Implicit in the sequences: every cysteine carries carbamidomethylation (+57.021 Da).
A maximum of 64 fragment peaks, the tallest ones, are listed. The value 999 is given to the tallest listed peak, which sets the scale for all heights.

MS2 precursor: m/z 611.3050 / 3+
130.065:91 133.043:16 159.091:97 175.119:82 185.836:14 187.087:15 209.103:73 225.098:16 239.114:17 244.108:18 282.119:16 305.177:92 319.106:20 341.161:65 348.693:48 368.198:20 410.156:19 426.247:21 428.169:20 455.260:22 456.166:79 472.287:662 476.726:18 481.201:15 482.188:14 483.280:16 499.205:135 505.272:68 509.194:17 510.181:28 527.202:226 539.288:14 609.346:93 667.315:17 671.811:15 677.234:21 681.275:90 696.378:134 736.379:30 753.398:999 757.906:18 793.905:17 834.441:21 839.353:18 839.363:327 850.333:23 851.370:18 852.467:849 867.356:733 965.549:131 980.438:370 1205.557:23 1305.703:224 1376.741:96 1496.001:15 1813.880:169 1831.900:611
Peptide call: CGTHAPGWIVGSHPSLR
Match probability: 0.99
Error: -0.9 ppm; Backbone bonds with an ion: 11 of 16; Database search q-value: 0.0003
Explained peaks:
130.065 91 ?
133.043 16 a1
159.091 97 immonium W
175.119 82 y1
185.836 14 ?
187.087 15 ?
209.103 73 internal HA
225.098 16 internal SH
239.114 17 internal TH
244.108 18 internal GW
282.119 16 internal GSH
305.177 92 y5 2+
319.106 20 b3
341.161 65 internal PGW
348.693 48 y6 2+
368.198 20 y7-H2O 2+
410.156 19 ?
426.247 21 ?
428.169 20 a4
455.260 22 y4-NH3
456.166 79 b4
472.287 662 y4
476.726 18 ?
481.201 15 ?
482.188 14 ?
483.280 16 y9 2+
499.205 135 a5
505.272 68 y14 3+
509.194 17 b5-H2O
510.181 28 ?
527.202 226 b5
539.288 14 ?
609.346 93 y5
667.315 17 ?
671.811 15 b13-H2O 2+
677.234 21 ?
681.275 90 b7
696.378 134 y6
736.379 30 y7-NH3
753.398 999 y7
757.906 18 ?
793.905 17 ?
834.441 21 ?
839.353 18 ?
839.363 327 a8
850.333 23 ?
851.370 18 ?
852.467 849 y8
867.356 733 b8
965.549 131 y9
980.438 370 b9
1205.557 23 b12-H2O
1305.703 224 y12
1376.741 96 y13
1496.001 15 ?
1813.880 169 ?
1831.900 611 prec

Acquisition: Sample: Nematostella vectensis. Peptides were generated by digestion with trypsin. Measured on Q Exactive. Charge deconvolution was applied to those fragments whose charge was readable.